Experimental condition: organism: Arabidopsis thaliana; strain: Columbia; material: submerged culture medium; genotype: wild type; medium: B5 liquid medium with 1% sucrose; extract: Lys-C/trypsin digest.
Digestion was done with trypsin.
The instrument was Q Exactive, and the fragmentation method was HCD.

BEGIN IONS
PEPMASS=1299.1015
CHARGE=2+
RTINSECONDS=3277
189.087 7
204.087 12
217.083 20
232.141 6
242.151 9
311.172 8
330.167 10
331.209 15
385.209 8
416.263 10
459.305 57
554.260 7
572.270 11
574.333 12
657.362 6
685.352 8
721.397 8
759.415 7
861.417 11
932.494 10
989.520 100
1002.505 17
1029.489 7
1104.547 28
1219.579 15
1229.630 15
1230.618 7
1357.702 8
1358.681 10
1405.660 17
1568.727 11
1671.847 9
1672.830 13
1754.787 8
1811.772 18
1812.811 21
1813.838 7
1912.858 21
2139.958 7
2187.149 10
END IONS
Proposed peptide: SELQGGITGGEYWDDGPNFDGVRK
Conf.: 99%
Formula: C113H165N31O40
Calculated mass: 2596.1830 Da
Bond coverage: 15 of 23
Observed mass: 2596.188 Da
What each peak is: y9 (989.520) | y4 (459.305) | y10 (1104.547) | y17 (1912.858) | b2 (217.083) | y12 (1405.660) | y11 (1219.579) | y5 (574.333) | b6 (572.270) | y13 (1568.727) | y8 (932.494) | b3 (330.167) | LQ internal (242.151) | y6 (721.397) | b7 (685.352) | y15 (1754.787) | b6-H2O (554.260) | y20 (2139.958) | b11 (1029.489) | a2 (189.087) | a7 (657.362)